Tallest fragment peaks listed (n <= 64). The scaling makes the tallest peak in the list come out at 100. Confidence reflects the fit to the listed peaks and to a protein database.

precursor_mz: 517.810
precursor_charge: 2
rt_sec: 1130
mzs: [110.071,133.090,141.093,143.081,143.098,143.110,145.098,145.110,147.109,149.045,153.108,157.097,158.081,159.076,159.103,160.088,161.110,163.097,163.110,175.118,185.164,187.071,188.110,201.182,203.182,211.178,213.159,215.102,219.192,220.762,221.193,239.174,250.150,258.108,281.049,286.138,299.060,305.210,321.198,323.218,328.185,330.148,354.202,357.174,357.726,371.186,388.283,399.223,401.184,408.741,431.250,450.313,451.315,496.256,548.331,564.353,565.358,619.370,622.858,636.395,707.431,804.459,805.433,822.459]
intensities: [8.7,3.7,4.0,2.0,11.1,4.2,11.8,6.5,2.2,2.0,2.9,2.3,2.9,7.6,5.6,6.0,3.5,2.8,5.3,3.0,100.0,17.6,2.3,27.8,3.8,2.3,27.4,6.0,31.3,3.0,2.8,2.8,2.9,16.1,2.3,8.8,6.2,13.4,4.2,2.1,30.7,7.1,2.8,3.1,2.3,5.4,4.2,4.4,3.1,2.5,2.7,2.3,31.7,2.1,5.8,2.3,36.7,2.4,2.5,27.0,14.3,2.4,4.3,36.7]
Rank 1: LVDAANK[iTRAQ8plex]
Reliability: 0.98
Could also be: none
Calculated mass: 1033.6075 Da | Share of listed intensity explained: 64% | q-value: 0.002 | From protein: Glucosidase 2 subunit beta (C7M84_024554, A0A423U0N4) | Position in protein: 364-370 | Observed mass: 1033.605 Da | Stretches of unproven order: L1-V2
Interpreted peaks:
internal-AA	143.08
internal-DA-CO	159.08
a2	185.16
internal-DA	187.07
b2	213.16
internal-VD	215.10
internal-DAA	258.11
internal-VDA	286.14
tag ion	305.21
b3	328.19
internal-VDAA	357.17
b4	399.22
y1	451.32
y2-NH3	548.33
y2	565.36
y3-NH3	619.37
y3	636.40
y4	707.43
y5-NH3	805.43
y5	822.46

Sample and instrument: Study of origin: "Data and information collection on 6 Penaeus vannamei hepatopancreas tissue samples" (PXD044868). The sample derives from Penaeus vannamei. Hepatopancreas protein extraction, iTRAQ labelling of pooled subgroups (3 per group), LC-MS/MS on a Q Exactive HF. Experimental condition: material: hepatopancreas; treatment: white spot syndrome virus infection; time: 12 h post infection. Digestion protease: trypsin. Data were collected on Q Exactive HF.